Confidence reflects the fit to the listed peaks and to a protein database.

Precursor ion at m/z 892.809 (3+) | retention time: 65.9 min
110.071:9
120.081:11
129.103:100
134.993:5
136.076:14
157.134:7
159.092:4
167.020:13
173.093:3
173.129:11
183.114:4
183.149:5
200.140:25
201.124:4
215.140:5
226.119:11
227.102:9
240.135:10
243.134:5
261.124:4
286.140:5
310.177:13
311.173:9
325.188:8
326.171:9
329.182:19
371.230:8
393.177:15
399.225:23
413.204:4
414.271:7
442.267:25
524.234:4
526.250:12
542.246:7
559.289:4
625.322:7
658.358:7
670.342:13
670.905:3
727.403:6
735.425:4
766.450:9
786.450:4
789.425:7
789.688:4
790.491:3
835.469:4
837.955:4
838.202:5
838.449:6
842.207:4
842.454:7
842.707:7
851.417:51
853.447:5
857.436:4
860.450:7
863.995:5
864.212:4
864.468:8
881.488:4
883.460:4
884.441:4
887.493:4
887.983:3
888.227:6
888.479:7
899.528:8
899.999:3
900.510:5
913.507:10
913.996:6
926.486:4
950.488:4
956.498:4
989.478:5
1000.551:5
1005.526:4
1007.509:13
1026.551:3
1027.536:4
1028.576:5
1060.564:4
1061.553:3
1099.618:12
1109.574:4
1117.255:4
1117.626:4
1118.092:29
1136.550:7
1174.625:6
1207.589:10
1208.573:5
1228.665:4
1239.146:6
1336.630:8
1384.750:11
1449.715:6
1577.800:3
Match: AKELPQVSFVKLEAEGVPEVSEKY
Estimated probability: 0.99
Calculated mass: 2675.4058 Da
Matched intensity: 51%
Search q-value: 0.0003
Protein: Glutaredoxin-3 (GLRX3, O76003)
Location: 57-80
Species: Homo sapiens
Measured neutral mass: 2675.405 Da
Order taken from the database: A1-K2, P5-Q6, S8-F9, P18-E19, S21-E22, K23-Y24
Matched peaks:
immonium F	120.08
immonium Y	136.08
b_2-NH3	183.11
b_2	200.14
internal EL-CO	215.14
internal PQ	226.12
internal PE	227.10
internal EL	243.13
internal EGV	286.14
y_2	310.18
b_3-H2O	311.17
b_6-H2O++	325.19
internal VPE	326.17
b_3	329.18
internal KEL	371.23
internal PEVS	413.20
a_4	414.27
b_4	442.27
y_4	526.25
internal PEVSE	542.25
internal PQVSF	559.29
y_5	625.32
internal PQVSFV	658.36
internal PEVSEK	670.34
b_12++	670.91
b_13++	735.43
b_7	766.45
b_15++	835.47
y_7	851.42
b_17++	913.51
y_8	950.49
b_9	1000.55
y_18++	1005.53
y_9	1007.51
b_19++	1026.55
b_10	1099.62
y_20-NH3++	1109.57
y_20++	1118.09
y_10	1136.55
y_21++	1174.63
y_11	1207.59
y_22++	1239.15
y_12	1336.63
y_13	1449.72
y_14	1577.80

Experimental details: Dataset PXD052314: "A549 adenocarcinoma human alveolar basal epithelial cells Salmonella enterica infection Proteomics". Species listed for the study: Escherichia coli and Homo sapiens. Experimental condition: strain: A549; material: cells. The samples were not digested with a protease. How were the spectra acquired? On Orbitrap Exploris 480, using HCD.